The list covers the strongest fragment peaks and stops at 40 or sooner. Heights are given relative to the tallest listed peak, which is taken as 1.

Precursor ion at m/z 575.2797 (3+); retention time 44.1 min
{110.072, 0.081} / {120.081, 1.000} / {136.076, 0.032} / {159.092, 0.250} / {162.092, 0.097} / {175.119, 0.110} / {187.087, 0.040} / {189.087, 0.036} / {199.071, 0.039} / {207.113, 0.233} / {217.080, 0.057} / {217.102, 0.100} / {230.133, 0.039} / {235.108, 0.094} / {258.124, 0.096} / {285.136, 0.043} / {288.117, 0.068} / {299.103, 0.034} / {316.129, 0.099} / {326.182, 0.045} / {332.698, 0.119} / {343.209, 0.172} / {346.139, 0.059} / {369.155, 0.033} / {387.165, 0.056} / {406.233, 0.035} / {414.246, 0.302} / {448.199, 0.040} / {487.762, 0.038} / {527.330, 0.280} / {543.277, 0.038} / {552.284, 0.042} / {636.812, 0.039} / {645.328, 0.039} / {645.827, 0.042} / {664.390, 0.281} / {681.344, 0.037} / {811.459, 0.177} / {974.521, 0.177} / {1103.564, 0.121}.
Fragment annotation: imm H (110.07), imm F (120.08), imm Y (136.08), imm W (159.09), y1 (175.12), int. SE-CO (189.09), int. SE-H2O (199.07), a2 (207.11), int. SE (217.08), b2 (235.11), int. AW (258.12), int. FH (285.14), int. SEA (288.12), int. WE (316.13), y3-NH3 (326.18), y6++ (332.70), y3 (343.21), b3-H2O (346.14), int. EAW-H2O (369.16), int. EAW (387.17), y7++ (406.23), y4 (414.25), int. YFH (448.20), y8++ (487.76), y5 (527.33), y9-H2O++ (543.28), y9++ (552.28), y10-NH3++ (636.81), y10++ (645.33), y10++ isotope (645.83), y6 (664.39), y7 (811.46), y8 (974.52), y9 (1103.56)
Top hit: FSEAWEYFHLAPAR
Chance of being right: 99%
Elemental formula: C83H110N20O21; Explained intensity: 93%; Cleavages seen: 10 of 13

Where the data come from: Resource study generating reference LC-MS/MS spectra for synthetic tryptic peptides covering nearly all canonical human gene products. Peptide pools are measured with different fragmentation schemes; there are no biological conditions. Sample conditions: run type: standard. The method of fragmentation was HCD. Sample: chemically synthesised peptides.